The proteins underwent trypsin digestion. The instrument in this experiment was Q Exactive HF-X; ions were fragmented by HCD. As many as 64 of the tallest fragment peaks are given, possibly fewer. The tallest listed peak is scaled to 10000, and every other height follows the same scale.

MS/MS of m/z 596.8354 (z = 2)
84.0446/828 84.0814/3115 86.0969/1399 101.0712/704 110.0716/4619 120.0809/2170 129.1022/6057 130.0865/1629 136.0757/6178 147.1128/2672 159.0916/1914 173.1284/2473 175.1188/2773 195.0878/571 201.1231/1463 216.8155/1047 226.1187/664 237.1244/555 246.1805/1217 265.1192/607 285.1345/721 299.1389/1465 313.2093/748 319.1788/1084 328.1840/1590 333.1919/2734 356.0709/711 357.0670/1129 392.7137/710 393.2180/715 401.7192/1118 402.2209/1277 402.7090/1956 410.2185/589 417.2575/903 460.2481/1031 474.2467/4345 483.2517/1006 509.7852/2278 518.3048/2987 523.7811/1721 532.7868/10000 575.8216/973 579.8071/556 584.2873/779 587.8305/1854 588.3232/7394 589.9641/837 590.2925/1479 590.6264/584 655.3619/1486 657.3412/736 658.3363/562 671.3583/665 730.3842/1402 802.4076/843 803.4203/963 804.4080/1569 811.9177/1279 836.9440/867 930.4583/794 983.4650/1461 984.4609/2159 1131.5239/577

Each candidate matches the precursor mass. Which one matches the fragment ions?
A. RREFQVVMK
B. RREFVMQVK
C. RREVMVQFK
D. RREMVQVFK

Selected: B, RREFVMQVK. Matches (b and y ions) = 3 for A, 6 for B, 3 for C and 3 for D.

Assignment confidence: fairly high, 95%
Peak annotations:
147.1128	y1
246.1805	y2
313.2093	b2
410.2185	b6++
474.2467	b7++
523.7811	b8++
129.1022	y1-H2O
130.0865	y1-NH3
671.3583	b5-NH3
802.4076	b6-NH3
930.4583	b7-NH3
587.8305	parent-H2O++
588.3232	parent-NH3++
84.0446	immonium E-H2O
84.0814	immonium K-NH3
101.0712	immonium Q
120.0809	immonium F